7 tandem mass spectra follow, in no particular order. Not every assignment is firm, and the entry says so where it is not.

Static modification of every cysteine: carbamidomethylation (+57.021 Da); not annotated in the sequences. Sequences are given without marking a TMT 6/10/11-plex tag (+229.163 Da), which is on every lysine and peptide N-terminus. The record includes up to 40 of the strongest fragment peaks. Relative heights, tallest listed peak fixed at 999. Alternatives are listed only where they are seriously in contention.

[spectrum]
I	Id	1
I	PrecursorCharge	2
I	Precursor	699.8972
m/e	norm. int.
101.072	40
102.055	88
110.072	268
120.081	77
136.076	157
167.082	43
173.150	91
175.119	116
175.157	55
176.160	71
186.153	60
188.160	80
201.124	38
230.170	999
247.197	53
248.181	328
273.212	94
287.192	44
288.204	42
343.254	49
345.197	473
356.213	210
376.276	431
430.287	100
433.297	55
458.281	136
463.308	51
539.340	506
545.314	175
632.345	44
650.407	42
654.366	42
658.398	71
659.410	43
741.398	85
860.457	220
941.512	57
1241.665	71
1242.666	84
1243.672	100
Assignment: not identified

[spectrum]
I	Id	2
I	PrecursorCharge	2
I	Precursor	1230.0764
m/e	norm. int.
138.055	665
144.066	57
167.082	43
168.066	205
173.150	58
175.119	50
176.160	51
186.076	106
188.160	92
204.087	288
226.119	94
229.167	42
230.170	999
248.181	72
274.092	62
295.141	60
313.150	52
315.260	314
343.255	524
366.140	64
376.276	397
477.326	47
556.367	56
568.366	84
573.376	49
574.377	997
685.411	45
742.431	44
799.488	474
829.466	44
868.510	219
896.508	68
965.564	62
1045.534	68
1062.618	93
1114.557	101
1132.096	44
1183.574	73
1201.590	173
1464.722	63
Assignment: LPQSSSSESS(ph)PPS(ph)PQPTK, likely, 65% or LPQSSSSES(ph)SPPS(ph)PQPTK, long shot, 30% or LPQSSSS(ph)ESSPPS(ph)PQPTK, long shot, 5%
What each peak is, taking the likeliest candidate:
ion	m/z
internal PQ	226.119
intact tag	230.170
internal PQS-H2O	295.141
internal PQS	313.150
a1	315.260
b1	343.255
y1	376.276
y2	477.326
y3-H2O	556.367
b3	568.366
y3	574.377
y4-NH3	685.411
b5	742.431
y5	799.488
b6	829.466
y6-H3PO4	868.510
y7-H3PO4	965.564
b8	1045.534
y8-H3PO4	1062.618
b9-H2O	1114.557
b10-H3PO4	1201.590

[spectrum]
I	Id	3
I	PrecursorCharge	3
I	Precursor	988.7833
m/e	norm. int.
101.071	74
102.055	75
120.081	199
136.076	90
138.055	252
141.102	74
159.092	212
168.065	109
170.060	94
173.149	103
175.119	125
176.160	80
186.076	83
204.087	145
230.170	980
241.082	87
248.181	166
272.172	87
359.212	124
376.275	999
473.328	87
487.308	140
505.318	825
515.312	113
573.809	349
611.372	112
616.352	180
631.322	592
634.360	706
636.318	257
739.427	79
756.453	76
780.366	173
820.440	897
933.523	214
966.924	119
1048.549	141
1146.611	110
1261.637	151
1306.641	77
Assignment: ERIQQFDDGGS(ph)DEEDIWEEK isolated at M+1, near certain, 99%
Mods: phosphorylation on S11
Theoretical neutral mass: 2962.3275 Da
Explained intensity: 81%
Backbone bonds with an ion: 12 of 19
What each peak is:
ion	m/z
immonium Q	101.071
immonium E	102.055
immonium F	120.081
immonium W	159.092
intact tag	230.170
b1	359.212
y1	376.275
y2-H2O	487.308
y2	505.318
b2	515.312
b7++	573.809
b3-NH3	611.372
y3-H2O	616.352
b8++	631.322
y3	634.360
b4-NH3	739.427
b4	756.453
b12-H3PO4++	780.366
y4	820.440
y5	933.523
b15-H3PO4++	966.924
y6	1048.549
b7	1146.611
b8	1261.637
y8	1306.641

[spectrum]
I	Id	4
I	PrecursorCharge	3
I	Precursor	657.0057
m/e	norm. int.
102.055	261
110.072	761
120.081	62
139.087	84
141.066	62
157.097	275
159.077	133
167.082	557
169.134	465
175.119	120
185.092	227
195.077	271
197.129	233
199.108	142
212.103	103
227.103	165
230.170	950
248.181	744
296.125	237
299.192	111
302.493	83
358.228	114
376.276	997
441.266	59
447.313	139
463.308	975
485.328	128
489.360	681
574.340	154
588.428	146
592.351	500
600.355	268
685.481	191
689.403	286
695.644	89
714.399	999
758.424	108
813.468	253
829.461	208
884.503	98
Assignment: AALDGGVASAAS(ph)PESK, very likely, 95% or AALDGGVAS(ph)AASPESK, long shot, 5%
Mods: phosphorylation on S12
Theoretical neutral mass: 1967.9971 Da
Precursor error: -0.9 ppm
Explained intensity: 50%
Backbone bonds with an ion: 9 of 15
What each peak is, taking the likeliest candidate:
ion	m/z
immonium E	102.055
intact tag	230.170
y1	376.276
y2	463.308
b3	485.328
y3-H2O	574.340
y3	592.351
b4	600.355
y4	689.403
b6	714.399
y5-H3PO4	758.424
b7	813.468
y6-H3PO4	829.461
b8	884.503

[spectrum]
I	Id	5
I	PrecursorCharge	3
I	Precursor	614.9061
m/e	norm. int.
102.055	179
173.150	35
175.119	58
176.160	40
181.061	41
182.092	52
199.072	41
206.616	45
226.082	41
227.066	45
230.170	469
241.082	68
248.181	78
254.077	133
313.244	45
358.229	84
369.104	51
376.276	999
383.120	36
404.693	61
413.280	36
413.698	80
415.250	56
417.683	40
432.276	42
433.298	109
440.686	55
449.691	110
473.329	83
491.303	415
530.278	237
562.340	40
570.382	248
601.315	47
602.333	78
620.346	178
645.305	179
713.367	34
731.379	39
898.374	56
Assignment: QGDDS(ph)S(ph)DEEDK, near certain, 99%
Mods: phosphorylation on S5 and phosphorylation on S6
Theoretical neutral mass: 1841.7011 Da
Precursor error: -2.5 ppm
Explained intensity: 61%
Backbone bonds with an ion: 7 of 10
What each peak is:
ion	m/z
immonium E	102.055
intact tag	230.170
b1	358.229
y1	376.276
b2	415.250
y2	491.303
b3	530.278
y3-H2O	602.333
y3	620.346
b4	645.305
y4-H2O	731.379

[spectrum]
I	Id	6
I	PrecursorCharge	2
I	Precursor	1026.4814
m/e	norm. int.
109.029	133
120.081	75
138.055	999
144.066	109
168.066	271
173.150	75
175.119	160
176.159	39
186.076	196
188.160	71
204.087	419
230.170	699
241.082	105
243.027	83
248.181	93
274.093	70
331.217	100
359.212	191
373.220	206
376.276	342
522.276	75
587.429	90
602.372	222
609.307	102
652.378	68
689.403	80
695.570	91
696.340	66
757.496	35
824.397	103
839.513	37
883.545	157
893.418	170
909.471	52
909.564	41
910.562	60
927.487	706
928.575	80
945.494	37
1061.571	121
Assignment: EYSSQS(ph)PTSSSPEK, near certain, 98%
Mods: phosphorylation on S6
Theoretical neutral mass: 2050.9502 Da
Precursor error: -0.9 ppm
Explained intensity: 33%
Backbone bonds with an ion: 9 of 13
What each peak is:
ion	m/z
intact tag	230.170
a1	331.217
b1	359.212
y1	376.276
b2	522.276
y3	602.372
b3	609.307
y4	689.403
b4	696.340
b5	824.397
b6-H3PO4	893.418
y8	1061.571

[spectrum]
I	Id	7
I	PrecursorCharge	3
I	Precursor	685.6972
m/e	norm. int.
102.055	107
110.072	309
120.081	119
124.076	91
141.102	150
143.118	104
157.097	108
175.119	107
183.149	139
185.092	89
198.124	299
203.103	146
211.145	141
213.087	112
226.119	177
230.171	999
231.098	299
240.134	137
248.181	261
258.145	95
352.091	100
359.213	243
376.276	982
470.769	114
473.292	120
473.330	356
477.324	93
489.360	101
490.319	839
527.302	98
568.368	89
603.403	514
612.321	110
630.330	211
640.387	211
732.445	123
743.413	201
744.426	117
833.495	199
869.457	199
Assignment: EPSSLGS(ph)VGVTEINK, near certain, 98%
Mods: phosphorylation on S7
Theoretical neutral mass: 2054.0702 Da
Precursor error: -0.2 ppm
Explained intensity: 66%
Backbone bonds with an ion: 8 of 14
What each peak is:
ion	m/z
immonium E	102.055
internal VG	157.097
internal PS	185.092
internal TE-CO	203.103
internal TE-H2O	213.087
intact tag	230.171
internal TE	231.098
internal SLG-H2O	240.134
internal SLG	258.145
b1	359.213
y1	376.276
y2-NH3	473.292
y2	490.319
y3	603.403
b4-H2O	612.321
b4	630.330
y4	732.445
b5	743.413
b5 13C	744.426
y5	833.495
b7-H3PO4	869.457

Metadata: The sample is from Homo sapiens. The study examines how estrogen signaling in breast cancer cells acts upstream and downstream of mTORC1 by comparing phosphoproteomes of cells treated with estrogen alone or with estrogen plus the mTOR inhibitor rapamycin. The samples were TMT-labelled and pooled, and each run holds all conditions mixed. Cells digested with trypsin, TMT-labelled, phosphopeptide-enriched and fractionated; LC-MS/MS on a Q Exactive. Tandem mass spectra were obtained on Q Exactive.